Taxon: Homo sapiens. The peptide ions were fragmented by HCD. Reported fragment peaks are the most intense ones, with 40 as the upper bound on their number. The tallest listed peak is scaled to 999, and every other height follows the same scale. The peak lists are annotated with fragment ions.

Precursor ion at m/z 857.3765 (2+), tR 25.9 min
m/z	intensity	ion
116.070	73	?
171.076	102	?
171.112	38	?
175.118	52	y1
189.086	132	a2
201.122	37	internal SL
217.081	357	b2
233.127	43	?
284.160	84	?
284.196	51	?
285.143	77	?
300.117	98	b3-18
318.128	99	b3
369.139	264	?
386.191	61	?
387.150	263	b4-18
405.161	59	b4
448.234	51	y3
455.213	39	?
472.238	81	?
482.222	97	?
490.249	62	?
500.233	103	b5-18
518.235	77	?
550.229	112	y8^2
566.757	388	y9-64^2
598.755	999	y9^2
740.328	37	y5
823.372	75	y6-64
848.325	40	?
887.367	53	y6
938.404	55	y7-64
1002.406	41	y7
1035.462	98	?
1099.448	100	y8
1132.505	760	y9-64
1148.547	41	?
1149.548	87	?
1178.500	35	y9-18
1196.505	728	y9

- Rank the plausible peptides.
  SETSLPPDM(+15.99)YEC(+57.02)LR 0.99

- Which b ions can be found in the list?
  b2, b3 and b4.

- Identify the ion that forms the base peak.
  The m/z 598.755 peak is y9^2, meaning the last 9 residues (PPDMYECLR), charge 2+.

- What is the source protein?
  Lumican (LUM, P51884), residues 317 to 330.